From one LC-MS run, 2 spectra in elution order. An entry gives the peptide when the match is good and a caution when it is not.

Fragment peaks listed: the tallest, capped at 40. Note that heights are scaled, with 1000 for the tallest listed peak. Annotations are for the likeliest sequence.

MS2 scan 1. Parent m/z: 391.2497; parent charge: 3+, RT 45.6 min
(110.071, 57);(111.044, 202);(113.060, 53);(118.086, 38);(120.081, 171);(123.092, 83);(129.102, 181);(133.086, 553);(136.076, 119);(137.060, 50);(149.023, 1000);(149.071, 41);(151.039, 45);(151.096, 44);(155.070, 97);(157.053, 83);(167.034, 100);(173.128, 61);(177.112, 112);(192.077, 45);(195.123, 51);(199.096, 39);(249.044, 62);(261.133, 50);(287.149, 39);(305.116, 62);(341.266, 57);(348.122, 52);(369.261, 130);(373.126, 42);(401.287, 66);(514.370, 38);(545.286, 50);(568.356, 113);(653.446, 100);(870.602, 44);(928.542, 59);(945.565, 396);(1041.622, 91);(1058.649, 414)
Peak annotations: 1058.65 y8; 945.57 y7; 1041.62 y8-NH3; 401.29 y3; 928.54 y7-NH3; 545.29 int(MREK)
Top candidate: LIMREKLIR
Match confidence: weak
Could also be: IMREKLIRL, very weak
Different peptides fit this precursor.

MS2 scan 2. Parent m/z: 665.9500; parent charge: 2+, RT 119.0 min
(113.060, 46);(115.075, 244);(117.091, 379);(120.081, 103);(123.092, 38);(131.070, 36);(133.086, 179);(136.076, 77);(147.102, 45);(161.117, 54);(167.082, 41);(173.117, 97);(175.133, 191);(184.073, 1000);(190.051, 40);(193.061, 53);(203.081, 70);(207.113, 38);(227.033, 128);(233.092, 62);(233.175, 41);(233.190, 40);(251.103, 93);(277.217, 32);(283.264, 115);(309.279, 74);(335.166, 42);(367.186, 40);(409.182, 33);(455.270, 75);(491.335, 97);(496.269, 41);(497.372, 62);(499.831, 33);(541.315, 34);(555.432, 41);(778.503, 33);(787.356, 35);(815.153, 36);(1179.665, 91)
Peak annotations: -
Top candidate: unidentified

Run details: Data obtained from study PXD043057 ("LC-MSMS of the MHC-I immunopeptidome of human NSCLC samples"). The sample under study is from Homo sapiens. Sample conditions: material: lung tumor tissue; clinical group: non-small cell lung carcinoma; extract: MHC class I immunoprecipitation (W6/32), eluted peptides. Peptides analyzed as is, no protease digest. The mass spectrometer used for acquisition was orbitrap.